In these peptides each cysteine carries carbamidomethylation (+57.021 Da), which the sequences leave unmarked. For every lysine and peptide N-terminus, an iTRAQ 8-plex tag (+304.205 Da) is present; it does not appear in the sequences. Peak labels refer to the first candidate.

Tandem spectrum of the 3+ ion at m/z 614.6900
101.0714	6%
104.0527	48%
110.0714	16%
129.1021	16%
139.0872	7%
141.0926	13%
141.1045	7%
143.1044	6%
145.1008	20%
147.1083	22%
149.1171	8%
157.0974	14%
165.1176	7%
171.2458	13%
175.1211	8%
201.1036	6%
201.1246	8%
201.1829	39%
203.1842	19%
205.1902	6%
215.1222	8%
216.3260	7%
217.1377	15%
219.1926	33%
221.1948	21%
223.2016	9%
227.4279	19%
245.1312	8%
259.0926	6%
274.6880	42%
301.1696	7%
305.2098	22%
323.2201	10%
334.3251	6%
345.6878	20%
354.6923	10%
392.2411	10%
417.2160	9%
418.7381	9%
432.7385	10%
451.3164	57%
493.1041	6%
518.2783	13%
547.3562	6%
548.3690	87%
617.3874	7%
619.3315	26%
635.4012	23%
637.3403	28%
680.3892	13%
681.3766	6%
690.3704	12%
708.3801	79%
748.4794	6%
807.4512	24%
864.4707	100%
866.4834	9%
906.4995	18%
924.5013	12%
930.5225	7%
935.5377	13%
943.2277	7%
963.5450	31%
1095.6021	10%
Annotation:
m/z 451.3164: y1 +K
m/z 548.3690: y2 +P
m/z 274.6880: y2²⁺
m/z 635.4012: y3 +S
m/z 748.4794: y4 +I
m/z 392.2411: b1 +S
m/z 637.3403: b4 +GST
m/z 708.3801: b5 +A
m/z 807.4512: b6 +V
m/z 864.4707: b7 +G
m/z 963.5450: b8 +V
m/z 617.3874: y3-H2O
m/z 619.3315: b4-H2O
m/z 690.3704: b5-H2O
m/z 680.3892: a5
m/z 935.5377: a8
m/z 129.1021: int. VG-CO
m/z 157.0974: int. VG
m/z 201.1246: int. IS
m/z 217.1377: int. MI-CO
m/z 245.1312: int. MI
m/z 104.0527: immonium M
m/z 305.2098: tag ion
Hits:
* SGSTAVGVMISPK, 99%
Modifications: only the fixed ones | Formula: C66[13C]14H140N20[15N]2O24S | Calculated monoisotopic mass: 1841.0542 Da | Share of listed intensity explained: 59% | Bond coverage: 10 of 12 | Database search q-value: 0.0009 | Stretches of unproven order: G2-T4

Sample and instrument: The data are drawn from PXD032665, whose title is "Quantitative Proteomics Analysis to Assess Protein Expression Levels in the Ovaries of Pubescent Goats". This one is from Capra hircus. Conditions of this sample: strain: Anhui white goat; material: ovary; itraq mix: prepubertal and pubertal ovaries. Protein cleavage by trypsin. Instrument: Q Exactive HF.